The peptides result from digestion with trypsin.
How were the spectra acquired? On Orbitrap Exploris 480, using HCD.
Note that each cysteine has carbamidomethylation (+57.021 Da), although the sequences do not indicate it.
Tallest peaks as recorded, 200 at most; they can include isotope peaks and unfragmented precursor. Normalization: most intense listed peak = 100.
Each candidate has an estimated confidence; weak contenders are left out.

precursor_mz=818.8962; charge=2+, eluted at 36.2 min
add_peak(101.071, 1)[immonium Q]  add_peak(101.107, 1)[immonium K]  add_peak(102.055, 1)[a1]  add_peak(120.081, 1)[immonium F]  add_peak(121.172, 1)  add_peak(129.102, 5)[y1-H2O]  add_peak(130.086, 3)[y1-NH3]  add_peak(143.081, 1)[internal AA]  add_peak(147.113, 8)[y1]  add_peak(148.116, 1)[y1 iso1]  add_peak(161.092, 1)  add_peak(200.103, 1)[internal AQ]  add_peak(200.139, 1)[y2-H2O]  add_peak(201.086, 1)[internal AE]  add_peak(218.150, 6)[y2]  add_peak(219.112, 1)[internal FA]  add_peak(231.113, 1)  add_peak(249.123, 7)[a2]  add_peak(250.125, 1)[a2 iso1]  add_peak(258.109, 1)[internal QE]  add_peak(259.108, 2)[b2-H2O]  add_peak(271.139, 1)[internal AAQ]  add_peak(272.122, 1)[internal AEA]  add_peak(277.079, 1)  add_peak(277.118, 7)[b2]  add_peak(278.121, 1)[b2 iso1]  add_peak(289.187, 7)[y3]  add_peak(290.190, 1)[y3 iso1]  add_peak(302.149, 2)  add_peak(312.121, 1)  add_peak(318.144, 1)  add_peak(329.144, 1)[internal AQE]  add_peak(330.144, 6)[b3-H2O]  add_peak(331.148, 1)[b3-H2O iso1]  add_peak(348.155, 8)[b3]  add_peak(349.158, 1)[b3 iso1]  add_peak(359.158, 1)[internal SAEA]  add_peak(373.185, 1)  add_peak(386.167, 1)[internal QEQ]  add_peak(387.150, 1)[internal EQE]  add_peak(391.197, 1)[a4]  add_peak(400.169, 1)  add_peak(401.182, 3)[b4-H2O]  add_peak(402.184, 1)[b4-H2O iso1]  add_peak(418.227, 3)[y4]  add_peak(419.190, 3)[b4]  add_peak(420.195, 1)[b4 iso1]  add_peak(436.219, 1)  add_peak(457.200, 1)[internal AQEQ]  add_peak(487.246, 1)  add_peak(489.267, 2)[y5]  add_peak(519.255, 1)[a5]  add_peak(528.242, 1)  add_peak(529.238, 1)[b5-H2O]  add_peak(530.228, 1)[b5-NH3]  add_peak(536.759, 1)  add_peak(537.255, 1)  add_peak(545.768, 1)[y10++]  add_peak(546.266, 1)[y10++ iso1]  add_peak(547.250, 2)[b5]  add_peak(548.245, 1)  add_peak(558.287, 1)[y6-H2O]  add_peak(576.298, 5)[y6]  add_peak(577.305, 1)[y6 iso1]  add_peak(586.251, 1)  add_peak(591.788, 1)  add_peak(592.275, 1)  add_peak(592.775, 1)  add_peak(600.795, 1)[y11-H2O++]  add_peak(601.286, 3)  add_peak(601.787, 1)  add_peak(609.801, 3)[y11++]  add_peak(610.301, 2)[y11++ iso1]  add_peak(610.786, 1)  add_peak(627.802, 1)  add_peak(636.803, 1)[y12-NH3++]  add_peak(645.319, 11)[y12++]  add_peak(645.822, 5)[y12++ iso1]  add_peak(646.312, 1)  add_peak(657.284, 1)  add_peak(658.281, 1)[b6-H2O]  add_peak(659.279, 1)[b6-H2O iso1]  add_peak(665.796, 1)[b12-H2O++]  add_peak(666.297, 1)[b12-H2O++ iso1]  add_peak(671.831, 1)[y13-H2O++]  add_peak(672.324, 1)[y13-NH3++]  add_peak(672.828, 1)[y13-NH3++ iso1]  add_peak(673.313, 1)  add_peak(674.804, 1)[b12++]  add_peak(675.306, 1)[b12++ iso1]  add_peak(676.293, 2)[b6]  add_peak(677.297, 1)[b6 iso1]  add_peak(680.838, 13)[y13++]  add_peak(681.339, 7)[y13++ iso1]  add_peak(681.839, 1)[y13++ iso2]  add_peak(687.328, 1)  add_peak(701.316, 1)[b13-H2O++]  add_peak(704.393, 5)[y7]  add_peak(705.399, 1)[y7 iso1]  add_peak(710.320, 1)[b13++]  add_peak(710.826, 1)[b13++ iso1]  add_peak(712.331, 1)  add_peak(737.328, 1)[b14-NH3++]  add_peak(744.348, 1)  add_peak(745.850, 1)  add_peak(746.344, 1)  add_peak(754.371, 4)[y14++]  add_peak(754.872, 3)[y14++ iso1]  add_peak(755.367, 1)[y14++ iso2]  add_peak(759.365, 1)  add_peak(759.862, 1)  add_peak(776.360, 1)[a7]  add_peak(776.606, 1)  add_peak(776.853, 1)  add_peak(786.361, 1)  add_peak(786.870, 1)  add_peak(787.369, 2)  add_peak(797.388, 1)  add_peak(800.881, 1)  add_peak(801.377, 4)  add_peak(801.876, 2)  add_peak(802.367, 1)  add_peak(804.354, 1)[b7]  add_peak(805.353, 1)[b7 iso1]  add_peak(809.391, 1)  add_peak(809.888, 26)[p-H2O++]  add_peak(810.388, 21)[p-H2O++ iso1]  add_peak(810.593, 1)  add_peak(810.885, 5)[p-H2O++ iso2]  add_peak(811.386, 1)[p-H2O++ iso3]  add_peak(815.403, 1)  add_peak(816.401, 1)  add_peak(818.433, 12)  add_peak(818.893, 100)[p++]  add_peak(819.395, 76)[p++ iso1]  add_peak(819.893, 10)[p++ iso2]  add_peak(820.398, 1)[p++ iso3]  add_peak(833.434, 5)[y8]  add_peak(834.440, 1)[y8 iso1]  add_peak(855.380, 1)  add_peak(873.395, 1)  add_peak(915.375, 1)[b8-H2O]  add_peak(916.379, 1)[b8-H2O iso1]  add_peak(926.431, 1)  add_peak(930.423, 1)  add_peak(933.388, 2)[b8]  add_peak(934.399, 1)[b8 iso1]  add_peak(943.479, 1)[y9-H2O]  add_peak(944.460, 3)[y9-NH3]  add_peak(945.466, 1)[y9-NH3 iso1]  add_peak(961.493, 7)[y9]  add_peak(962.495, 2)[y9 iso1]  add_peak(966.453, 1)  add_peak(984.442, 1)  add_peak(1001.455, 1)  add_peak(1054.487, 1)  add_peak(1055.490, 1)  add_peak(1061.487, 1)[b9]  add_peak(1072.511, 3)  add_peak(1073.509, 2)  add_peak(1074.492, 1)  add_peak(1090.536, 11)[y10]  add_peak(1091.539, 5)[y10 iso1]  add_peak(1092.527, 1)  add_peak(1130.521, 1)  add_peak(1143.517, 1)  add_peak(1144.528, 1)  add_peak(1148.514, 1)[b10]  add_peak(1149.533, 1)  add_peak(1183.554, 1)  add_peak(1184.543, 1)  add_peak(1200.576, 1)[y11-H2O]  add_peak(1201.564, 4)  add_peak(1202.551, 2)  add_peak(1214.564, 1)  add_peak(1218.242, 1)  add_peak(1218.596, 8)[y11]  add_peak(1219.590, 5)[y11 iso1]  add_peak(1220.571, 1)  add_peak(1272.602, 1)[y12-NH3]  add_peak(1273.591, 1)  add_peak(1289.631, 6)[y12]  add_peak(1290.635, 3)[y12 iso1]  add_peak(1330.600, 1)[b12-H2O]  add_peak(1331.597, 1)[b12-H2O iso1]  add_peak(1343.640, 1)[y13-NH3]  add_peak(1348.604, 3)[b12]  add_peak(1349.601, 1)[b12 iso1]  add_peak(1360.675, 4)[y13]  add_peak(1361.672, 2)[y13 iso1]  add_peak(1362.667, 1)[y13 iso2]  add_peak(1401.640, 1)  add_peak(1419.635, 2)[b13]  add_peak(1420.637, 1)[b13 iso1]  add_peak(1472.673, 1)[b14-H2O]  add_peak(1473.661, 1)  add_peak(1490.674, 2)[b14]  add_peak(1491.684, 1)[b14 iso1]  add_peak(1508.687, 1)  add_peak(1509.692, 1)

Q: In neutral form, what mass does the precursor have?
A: Applying (m/z − 1.00728) × 2 yields 1635.778 Da.

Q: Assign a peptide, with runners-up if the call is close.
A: EFAAQEQEKSAEAAK
Confidence in the match: 0.99

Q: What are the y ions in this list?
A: y1, y2, y3, y4, y5, y6, y7, y8, y9, y10, y11, y12, y13 and y14.

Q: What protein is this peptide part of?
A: Zinc ribbon domain protein (BILFYP9_00156, A0A6N2XKE7, Bacteroides intestinalis), residues 126 to 140 (not unique: other genes encoding it, 2).

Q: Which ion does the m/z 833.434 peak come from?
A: The ion observed at m/z 833.434 is y8. It represents the last 8 residues (EKSAEAAK), charge 1+.